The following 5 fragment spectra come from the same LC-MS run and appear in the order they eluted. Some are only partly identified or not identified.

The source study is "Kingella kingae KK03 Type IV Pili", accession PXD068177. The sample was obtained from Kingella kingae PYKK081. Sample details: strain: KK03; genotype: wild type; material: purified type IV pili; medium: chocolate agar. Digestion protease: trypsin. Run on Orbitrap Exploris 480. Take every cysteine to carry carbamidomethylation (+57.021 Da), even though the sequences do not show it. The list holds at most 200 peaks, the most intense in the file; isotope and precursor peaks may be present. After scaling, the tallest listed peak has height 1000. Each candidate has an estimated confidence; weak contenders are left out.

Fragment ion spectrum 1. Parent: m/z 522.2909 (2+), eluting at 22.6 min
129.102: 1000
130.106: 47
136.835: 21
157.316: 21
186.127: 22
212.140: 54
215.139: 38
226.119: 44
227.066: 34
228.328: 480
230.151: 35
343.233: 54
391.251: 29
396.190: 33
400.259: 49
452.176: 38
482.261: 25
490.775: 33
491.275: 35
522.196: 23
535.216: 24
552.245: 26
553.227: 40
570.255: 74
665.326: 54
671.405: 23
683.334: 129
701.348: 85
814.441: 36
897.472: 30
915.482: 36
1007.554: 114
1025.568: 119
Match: KNPSGARWK
Assignment confidence: 0.65
Runners-up: none in contention
Observed mass: 1042.567 Da
Explained peaks:
- y1-H2O, 129.102
- y1-H2O isotope, 130.106
- b2-NH3, 226.119
- y8, 915.482
- b8, 897.472

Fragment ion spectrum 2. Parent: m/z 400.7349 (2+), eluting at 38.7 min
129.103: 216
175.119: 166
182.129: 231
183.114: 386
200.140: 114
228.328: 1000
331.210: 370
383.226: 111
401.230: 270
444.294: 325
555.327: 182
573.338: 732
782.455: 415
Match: QVELGVR
Assignment confidence: 0.90
Runners-up: none in contention
Chemical formula: C34H61N11O11
Error: +0.1 ppm
Matched intensity: 42%
Backbone bonds with an ion: 4 of 6
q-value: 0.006
Observed mass: 799.455 Da
Explained peaks:
- y5, 573.338
- y3, 331.210
- y4, 444.294
- y5-H2O, 555.327
- y1, 175.119
- a2, 200.140

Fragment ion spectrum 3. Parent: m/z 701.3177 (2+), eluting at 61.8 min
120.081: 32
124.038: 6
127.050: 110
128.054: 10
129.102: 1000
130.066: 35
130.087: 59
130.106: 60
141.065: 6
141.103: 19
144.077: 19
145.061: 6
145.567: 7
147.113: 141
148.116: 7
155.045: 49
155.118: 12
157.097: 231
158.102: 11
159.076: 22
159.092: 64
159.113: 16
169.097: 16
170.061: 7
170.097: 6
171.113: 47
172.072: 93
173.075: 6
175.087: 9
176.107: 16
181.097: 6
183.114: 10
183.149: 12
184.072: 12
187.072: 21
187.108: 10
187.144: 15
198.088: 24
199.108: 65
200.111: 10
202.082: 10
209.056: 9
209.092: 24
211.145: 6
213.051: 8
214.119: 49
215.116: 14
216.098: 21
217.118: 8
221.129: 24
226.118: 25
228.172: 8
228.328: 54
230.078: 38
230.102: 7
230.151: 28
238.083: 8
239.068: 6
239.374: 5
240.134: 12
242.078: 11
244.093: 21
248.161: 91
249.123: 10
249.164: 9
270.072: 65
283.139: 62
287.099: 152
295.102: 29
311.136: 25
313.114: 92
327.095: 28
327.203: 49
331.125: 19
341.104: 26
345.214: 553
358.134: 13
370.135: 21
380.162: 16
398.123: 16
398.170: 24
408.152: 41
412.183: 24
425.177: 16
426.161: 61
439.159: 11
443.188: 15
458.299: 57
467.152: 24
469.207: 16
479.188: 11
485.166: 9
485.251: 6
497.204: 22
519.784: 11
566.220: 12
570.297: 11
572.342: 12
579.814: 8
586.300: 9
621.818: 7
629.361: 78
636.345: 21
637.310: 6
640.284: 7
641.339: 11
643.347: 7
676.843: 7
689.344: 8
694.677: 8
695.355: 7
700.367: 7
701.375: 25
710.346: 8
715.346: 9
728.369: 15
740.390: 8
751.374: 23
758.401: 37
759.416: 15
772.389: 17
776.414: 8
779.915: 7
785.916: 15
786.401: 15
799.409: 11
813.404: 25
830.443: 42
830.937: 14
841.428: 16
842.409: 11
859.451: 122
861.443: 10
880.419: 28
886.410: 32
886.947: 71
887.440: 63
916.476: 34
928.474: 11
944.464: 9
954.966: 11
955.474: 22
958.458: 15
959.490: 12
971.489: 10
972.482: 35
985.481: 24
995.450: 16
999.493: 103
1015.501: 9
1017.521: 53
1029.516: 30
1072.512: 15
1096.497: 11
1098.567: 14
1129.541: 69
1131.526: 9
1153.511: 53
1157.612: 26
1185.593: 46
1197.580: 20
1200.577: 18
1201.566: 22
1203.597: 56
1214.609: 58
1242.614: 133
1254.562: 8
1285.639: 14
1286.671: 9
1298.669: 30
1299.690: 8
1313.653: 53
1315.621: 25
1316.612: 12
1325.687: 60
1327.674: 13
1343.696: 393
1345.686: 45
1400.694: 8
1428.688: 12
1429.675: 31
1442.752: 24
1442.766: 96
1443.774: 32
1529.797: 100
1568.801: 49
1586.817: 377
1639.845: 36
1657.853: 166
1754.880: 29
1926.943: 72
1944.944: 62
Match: FTGTDEDGAFSVR
Assignment confidence: 0.65
Runners-up: none in contention
Observed mass: 1400.621 Da
Explained peaks:
- y11, 1153.511
- imm. F, 120.081
- y8, 880.419
- a2, 221.129
- y7, 751.374
- y6, 636.345
- y9, 995.450
- y10, 1096.497
- b2, 249.123
- y12, 1254.562

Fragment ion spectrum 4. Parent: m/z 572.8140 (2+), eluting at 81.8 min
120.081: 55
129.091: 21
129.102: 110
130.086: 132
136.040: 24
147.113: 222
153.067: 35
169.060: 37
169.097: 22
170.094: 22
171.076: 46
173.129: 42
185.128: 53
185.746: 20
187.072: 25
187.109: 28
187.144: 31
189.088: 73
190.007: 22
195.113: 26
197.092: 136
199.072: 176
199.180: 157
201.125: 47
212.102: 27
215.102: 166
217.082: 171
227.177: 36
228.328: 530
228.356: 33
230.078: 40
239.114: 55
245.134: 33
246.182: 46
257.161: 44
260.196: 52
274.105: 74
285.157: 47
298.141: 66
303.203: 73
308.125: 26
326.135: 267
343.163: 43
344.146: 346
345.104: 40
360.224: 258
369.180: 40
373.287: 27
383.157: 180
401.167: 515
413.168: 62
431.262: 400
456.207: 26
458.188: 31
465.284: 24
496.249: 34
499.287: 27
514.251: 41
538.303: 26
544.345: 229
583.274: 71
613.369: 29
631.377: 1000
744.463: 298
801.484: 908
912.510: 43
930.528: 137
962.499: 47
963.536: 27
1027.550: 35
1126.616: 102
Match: none found
Observed mass: 1143.613 Da

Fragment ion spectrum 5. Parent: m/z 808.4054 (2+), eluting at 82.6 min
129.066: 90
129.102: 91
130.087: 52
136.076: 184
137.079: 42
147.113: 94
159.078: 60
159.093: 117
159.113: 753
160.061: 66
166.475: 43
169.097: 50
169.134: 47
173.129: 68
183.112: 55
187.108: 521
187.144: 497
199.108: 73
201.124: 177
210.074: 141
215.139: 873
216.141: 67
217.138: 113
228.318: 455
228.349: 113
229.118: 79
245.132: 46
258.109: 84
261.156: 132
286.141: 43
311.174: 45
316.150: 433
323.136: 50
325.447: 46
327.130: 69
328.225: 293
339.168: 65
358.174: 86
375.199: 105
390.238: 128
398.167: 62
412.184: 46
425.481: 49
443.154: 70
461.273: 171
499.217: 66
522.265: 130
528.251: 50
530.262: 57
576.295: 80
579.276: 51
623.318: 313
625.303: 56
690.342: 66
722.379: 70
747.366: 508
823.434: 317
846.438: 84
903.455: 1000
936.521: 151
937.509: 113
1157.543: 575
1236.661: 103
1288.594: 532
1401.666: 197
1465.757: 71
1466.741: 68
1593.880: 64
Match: unknown
Observed mass: 1614.796 Da